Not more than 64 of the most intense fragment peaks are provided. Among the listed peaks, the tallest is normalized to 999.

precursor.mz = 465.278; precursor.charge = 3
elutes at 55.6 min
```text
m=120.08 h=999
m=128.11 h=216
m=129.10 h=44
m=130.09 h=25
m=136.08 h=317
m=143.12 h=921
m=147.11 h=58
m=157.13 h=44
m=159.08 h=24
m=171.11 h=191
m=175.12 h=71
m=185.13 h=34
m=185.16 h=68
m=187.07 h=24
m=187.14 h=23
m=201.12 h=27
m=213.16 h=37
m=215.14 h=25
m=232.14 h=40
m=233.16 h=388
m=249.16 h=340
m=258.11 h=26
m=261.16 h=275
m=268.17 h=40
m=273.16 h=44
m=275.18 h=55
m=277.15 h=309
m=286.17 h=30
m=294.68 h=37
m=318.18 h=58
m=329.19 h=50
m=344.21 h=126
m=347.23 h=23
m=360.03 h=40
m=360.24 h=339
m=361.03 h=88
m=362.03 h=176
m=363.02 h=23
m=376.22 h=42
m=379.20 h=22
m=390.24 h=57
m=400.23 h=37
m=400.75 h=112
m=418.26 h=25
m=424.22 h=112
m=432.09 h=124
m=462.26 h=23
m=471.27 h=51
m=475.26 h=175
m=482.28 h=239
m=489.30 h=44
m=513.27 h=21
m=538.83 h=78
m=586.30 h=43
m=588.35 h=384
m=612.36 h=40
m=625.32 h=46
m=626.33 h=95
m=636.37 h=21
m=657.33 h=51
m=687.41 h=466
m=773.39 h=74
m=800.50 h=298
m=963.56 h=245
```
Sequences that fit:
1. GLFLYLVLDKGR (confidence 0.99)
PTMs: none | Formula: C67H108N16O16 | Protein: Uncharacterized protein (FRAAL5638, Q0RE41) | Protein positions: 82-93 | Organism: Frankia alni
Fragment assignments: {"120.08": "Imm-F", "136.08": "Imm-Y", "143.12": "a2", "171.11": "b2", "175.12": "y1", "185.16": "internal LV-CO", "213.16": "internal LV", "232.14": "y2", "233.16": "internal LF-CO", "249.16": "internal LY-CO", "261.16": "internal LF", "277.15": "internal LY", "294.68": "y5²⁺", "318.18": "b3", "344.21": "y6²⁺", "360.24": "y3", "376.22": "internal YLV", "390.24": "internal LYL", "400.75": "y7²⁺", "424.22": "internal FLY", "475.26": "y4", "482.28": "y8²⁺", "489.30": "internal LYLV", "538.83": "y9²⁺", "588.35": "y5", "612.36": "y10²⁺", "687.41": "y6", "800.50": "y7", "963.56": "y8"}

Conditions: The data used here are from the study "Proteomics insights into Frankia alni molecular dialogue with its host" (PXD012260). The sample originates from Frankia alni ACN14a. Conditions of this sample: strain: ACN14a. The digest was prepared with trypsin. Source instrument: Q Exactive.